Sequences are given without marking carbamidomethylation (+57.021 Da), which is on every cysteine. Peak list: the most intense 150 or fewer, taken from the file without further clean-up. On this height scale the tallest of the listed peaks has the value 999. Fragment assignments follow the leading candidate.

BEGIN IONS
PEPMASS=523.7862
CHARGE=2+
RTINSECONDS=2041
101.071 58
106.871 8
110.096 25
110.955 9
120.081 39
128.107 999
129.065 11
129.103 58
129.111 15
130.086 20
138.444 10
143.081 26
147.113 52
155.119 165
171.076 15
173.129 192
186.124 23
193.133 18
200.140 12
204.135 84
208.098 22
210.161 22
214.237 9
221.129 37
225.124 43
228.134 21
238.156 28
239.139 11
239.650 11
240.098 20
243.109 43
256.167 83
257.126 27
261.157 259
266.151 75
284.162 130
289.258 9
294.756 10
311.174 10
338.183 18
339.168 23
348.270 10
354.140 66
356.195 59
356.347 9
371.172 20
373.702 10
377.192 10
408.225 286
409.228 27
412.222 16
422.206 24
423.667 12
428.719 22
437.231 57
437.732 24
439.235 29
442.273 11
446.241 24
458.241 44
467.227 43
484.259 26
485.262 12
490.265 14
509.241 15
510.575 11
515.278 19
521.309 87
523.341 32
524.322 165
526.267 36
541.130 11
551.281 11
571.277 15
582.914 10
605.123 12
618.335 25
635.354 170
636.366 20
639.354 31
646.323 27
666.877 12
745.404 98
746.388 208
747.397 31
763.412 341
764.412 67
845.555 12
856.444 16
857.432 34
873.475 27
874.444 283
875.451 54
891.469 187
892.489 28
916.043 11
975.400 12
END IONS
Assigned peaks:
101.071	Q immonium
120.081	F immonium
128.107	a1
129.103	y1-H2O
129.111	a1 13C
130.086	y1-NH3
147.113	y1
186.124	y2-H2O
200.140	internal NL-CO
204.135	y2
228.134	internal NL
243.109	internal QN
256.167	a2
257.126	internal QQ
261.157	y3
266.151	b2-H2O
284.162	b2
356.195	internal QNL
373.702	y7-NH3++
408.225	y4
409.228	y4 13C
412.222	b3
446.241	y8++
509.241	b4-NH3
515.278	p-NH3++
521.309	y5
526.267	b4
618.335	y6-NH3
635.354	y6
639.354	b5
746.388	y7-NH3
747.397	y7-NH3 13C
763.412	y7
764.412	y7 13C
874.444	y8-NH3
875.451	y8-NH3 13C
891.469	y8
Match: (ac)-LQQNLFGGK
Est. probability: 99%
Modifications: acetylation on the N-terminus | Precursor mass error: +2.1 ppm | Species: Homo sapiens | Precursor neutral mass: 1045.558 Da | Order not fixed by the main ion series: none

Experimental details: In terms of species, the sample is from Homo sapiens. Proteins were cut into peptides with trypsin. The data were collected using HCD fragmentation.